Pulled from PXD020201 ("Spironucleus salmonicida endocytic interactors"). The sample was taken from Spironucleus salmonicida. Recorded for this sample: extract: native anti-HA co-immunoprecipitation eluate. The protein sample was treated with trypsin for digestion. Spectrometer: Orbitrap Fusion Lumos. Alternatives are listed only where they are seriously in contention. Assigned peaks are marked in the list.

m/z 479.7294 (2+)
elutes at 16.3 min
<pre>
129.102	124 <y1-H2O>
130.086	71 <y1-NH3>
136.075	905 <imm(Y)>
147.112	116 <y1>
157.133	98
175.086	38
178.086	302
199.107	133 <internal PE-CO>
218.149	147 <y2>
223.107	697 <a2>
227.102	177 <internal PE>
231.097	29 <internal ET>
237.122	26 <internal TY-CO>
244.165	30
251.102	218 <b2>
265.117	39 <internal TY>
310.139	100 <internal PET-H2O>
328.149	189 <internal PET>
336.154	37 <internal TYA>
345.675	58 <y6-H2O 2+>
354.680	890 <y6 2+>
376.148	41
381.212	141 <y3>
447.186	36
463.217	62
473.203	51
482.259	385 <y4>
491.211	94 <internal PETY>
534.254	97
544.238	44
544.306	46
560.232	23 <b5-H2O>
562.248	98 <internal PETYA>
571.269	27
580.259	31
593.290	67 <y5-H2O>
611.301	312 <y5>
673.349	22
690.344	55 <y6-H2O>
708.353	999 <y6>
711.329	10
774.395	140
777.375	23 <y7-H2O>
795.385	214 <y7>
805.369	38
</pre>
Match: YSPETYAK
Posterior probability: 0.99
Elemental formula: C44H63N9O15
Intensity explained: 85%
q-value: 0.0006
Measured neutral mass: 957.444 Da